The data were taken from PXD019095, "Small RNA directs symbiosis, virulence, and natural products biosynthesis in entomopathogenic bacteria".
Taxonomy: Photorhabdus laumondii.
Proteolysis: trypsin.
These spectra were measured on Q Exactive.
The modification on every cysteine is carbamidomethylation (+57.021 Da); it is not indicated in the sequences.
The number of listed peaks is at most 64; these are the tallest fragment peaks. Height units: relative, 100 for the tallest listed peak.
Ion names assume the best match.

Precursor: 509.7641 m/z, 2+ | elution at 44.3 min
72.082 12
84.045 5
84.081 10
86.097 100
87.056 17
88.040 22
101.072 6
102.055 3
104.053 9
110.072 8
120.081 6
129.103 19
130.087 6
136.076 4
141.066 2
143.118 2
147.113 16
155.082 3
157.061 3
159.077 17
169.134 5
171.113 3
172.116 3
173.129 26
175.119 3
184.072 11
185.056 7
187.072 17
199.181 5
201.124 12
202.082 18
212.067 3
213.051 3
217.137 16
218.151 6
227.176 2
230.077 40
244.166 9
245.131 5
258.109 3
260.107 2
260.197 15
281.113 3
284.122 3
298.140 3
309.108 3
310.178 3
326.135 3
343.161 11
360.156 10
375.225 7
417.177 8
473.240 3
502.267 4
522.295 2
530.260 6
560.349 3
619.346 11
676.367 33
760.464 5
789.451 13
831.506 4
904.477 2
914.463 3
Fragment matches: K-NH3 immonium = 84.081 | L/I immonium = 86.097 | a1+ = 87.056 | D immonium = 88.040 | F immonium = 120.081 | y1-H2O+ = 129.103 | y1-NH3+ = 130.087 | int(LG-CO) = 143.118 | y1+ = 147.113 | int(GP) = 155.082 | int(LG) = 171.113 | a2+ = 202.082 | b2-H2O+ = 212.067 | b2-NH3+ = 213.051 | int(PF-CO) = 217.137 | b2+ = 230.077 | int(PF) = 245.131 | y2+ = 260.197 | y5++ = 310.178 | b3-NH3+ = 326.135 | b3+ = 343.161 | int(PFD) = 360.156 | y3+ = 375.225 | int(GPFD) = 417.177 | int(PFDL) = 473.240 | y4+ = 522.295 | y5+ = 619.346 | y6+ = 676.367 | y7+ = 789.451 | y8+ = 904.477
What it could be:
* NDLGPFDLK	very high
Modified residues: none | Formula: C46H71N11O15 | Calculated monoisotopic mass: 1017.5131 Da | Precursor error: +0.5 ppm | Backbone bonds with an ion: 8 of 8 | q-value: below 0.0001 | Source protein: LPS-assembly protein LptD (lptD, Q7N8V4) | Location: 402-410 | Neutral mass: 1017.514 Da | Order not fixed by the main ion series: none